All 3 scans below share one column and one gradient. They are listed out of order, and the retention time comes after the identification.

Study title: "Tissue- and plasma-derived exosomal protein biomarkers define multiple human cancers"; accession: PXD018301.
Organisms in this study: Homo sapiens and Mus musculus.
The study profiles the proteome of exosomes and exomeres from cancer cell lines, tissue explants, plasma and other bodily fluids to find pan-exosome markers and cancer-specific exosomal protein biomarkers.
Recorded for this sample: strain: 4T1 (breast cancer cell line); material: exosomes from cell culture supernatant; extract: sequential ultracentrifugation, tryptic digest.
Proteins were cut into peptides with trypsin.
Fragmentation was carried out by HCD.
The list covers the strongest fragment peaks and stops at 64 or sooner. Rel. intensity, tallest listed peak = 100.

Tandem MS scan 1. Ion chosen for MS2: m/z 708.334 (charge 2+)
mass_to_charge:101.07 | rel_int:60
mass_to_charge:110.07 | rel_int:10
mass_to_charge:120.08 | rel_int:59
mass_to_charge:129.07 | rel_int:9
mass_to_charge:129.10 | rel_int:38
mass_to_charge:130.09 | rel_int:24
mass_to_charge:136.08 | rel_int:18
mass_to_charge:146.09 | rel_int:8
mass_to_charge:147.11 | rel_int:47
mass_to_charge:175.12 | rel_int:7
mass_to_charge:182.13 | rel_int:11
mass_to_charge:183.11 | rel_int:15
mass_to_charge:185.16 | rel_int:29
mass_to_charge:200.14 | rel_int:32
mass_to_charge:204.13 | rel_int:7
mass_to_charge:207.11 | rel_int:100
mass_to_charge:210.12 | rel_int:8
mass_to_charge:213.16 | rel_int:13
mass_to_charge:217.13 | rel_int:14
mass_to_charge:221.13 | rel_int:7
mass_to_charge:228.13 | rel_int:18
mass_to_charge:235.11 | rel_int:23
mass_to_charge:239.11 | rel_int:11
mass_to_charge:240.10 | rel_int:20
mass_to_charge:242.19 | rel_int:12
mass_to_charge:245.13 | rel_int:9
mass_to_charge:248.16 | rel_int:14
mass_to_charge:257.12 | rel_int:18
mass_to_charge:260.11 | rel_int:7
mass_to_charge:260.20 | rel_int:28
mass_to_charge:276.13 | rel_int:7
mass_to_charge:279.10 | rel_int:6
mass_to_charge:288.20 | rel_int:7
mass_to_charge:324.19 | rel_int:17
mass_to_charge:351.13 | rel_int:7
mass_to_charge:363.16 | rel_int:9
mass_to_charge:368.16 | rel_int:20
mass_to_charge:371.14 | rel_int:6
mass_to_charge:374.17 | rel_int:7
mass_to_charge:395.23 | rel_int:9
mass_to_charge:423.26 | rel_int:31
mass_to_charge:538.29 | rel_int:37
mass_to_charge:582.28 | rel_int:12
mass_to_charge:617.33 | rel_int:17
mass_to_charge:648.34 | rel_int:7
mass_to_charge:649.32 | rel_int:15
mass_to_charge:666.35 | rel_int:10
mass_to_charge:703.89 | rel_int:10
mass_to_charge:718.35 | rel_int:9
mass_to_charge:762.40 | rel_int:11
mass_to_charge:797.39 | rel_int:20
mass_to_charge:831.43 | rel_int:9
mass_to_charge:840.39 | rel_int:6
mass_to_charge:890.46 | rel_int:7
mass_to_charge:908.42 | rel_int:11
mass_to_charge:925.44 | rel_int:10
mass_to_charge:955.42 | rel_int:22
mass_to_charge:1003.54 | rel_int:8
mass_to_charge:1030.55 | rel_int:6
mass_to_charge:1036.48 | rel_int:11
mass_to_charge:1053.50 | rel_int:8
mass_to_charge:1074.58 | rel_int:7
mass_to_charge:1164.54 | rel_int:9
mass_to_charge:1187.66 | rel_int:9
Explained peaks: y1+ (147.11), y2+ (260.20), y3+ (423.26), y4+ (538.29), y5+ (666.35), y6+ (797.39), y7+ (925.44), y8+ (1053.50), b2+ (235.11), y1-H2O+ (129.10), y1-NH3+ (130.09), y2-H2O+ (242.19), y5-NH3+ (649.32), y7-NH3+ (908.42), y8-NH3+ (1036.48), y9-NH3+ (1164.54), a2+ (207.11), int QQ (257.12), int QM (260.11), int FQ (276.13), int N[+0.9840]Y (279.10), Imm-Q (101.07), Imm-F (120.08), Imm-Y (136.08)
Proposed sequence: SFQQQMQN[+0.9840]YLK, 99%
RT (min): 39.9

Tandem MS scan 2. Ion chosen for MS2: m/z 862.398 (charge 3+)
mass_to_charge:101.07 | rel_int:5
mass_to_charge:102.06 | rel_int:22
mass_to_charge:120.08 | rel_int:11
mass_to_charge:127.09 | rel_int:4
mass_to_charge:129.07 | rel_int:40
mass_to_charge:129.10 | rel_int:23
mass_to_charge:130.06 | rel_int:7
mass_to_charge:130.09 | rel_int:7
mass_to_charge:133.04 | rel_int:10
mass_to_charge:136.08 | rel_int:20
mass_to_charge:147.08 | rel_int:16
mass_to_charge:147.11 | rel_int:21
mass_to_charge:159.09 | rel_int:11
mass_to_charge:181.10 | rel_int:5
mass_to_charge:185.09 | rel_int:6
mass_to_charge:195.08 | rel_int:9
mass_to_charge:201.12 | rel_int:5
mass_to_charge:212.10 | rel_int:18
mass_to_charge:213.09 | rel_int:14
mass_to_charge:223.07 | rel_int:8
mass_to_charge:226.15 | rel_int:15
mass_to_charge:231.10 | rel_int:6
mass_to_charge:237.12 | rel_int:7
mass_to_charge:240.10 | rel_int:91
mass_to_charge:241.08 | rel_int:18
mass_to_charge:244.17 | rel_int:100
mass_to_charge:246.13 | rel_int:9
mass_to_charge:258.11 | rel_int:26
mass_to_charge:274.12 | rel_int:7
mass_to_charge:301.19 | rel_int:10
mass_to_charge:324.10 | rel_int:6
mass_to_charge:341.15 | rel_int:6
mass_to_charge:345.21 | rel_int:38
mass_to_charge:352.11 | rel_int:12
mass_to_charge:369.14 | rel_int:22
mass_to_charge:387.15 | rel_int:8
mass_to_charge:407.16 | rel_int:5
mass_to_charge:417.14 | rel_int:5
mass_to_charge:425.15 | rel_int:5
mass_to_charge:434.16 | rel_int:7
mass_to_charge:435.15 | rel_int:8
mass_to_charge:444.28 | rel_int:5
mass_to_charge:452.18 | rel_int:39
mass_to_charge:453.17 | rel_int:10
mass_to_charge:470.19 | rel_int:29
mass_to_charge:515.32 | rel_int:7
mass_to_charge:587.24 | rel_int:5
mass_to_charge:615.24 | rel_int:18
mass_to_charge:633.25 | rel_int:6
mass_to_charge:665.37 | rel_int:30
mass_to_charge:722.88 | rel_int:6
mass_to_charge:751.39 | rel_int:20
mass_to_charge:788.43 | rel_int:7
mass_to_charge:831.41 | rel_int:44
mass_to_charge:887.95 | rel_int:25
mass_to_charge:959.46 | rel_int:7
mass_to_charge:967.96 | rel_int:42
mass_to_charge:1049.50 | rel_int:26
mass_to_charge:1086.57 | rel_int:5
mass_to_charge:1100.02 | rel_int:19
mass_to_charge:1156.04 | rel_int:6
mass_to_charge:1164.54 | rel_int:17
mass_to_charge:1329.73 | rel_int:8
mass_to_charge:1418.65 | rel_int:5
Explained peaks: y1+ (147.11), y2+ (244.17), y3+ (345.21), y4+ (444.28), y5+ (515.32), y7+ (788.43), y12+ (1329.73), y12++ (665.37), y13++ (722.88), y14++ (751.39), y15++ (831.41), y16++ (887.95), y17++ (967.96), y18++ (1049.50), y19++ (1100.02), y20++ (1164.54), b2+ (258.11), b3+ (387.15), y1-H2O+ (129.10), y1-NH3+ (130.09), y2-H2O+ (226.15), y20-NH3++ (1156.04), b2-H2O+ (240.10), b2-NH3+ (241.08), b3-H2O+ (369.14), b4-H2O+ (470.19), b5-H2O+ (633.25), a1+ (102.06), int TV (201.12), int ET-H2O (213.09), int ET (231.10), int C[+57.0215]I-CO (246.13), int C[+57.0215]I (274.12), int TYC[+57.0215] (425.15), Imm-Q (101.07), Imm-C(cam) (133.04), Imm-Y (136.08), Imm-W (159.09)
Proposed sequence: EQETYC[+57.0215]IC[+57.0215]GN[+0.9840]GRQTVSWAVTPK, 99%
RT (min): 46.6

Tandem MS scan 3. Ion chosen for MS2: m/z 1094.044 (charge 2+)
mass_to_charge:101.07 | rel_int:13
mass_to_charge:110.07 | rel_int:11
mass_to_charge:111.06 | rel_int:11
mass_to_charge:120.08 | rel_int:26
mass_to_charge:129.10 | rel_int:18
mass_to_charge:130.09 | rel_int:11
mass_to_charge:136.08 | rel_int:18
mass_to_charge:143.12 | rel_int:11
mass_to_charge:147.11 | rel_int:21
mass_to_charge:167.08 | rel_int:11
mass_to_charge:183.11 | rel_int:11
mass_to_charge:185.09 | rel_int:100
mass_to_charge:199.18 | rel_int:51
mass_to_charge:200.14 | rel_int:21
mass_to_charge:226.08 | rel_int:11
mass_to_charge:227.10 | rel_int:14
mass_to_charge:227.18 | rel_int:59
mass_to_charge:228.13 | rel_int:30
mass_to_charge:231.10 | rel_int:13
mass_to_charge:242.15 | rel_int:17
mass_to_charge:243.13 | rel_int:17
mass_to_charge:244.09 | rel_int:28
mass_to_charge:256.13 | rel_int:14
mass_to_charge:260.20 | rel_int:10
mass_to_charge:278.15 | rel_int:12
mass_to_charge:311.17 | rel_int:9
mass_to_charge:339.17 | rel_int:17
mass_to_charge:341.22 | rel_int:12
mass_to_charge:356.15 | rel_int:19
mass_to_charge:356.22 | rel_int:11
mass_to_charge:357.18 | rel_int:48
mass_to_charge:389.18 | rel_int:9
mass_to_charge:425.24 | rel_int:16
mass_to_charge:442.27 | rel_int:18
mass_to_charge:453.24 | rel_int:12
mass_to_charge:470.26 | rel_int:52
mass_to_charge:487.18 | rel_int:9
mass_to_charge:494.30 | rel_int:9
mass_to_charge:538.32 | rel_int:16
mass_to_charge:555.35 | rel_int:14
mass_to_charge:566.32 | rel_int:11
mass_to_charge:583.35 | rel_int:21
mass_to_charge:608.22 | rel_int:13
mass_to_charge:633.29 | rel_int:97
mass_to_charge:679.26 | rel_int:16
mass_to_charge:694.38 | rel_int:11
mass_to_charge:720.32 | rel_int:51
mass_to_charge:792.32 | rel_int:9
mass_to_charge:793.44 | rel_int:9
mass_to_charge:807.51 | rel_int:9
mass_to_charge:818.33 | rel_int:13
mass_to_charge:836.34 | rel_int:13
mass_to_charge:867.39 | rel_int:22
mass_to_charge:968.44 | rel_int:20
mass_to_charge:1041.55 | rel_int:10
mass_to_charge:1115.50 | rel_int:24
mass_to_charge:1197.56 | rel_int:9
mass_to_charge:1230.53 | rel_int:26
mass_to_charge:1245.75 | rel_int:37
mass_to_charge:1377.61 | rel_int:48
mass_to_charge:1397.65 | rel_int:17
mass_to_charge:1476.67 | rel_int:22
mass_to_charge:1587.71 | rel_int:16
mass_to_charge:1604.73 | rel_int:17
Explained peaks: y1+ (147.11), y2+ (278.15), y5+ (633.29), y6+ (720.32), y7+ (867.39), y8+ (968.44), y9+ (1115.50), y10+ (1230.53), y11+ (1377.61), y12+ (1476.67), y13+ (1604.73), b2+ (227.18), b3+ (356.22), b4+ (470.26), b5+ (583.35), y1-H2O+ (129.10), y1-NH3+ (130.09), y3-H2O+ (389.18), y13-NH3+ (1587.71), b4-NH3+ (453.24), b5-NH3+ (566.32), b6-NH3+ (694.38), b7-NH3+ (793.44), a2+ (199.18), a4+ (442.27), a5+ (555.35), int SP-H2O (167.08), int SP (185.09), int NI-CO (200.14), int PE (227.10), int NI (228.13), int IQ (242.15), int LQ[+0.9840] (243.13), int Q[+0.9840]N (244.09), int IQV (341.22), int LQ[+0.9840]N (357.18), int PEEM (487.18), Imm-Q (101.07), Imm-F (120.08)
Proposed sequence: ILQ[+0.9840]NIQVFDFTFSPEEMK, 90%; alternatively ILQN[+0.9840]IQVFDFTFSPEEMK, 10%
These differ only in where the modification sits.
RT (min): 82.1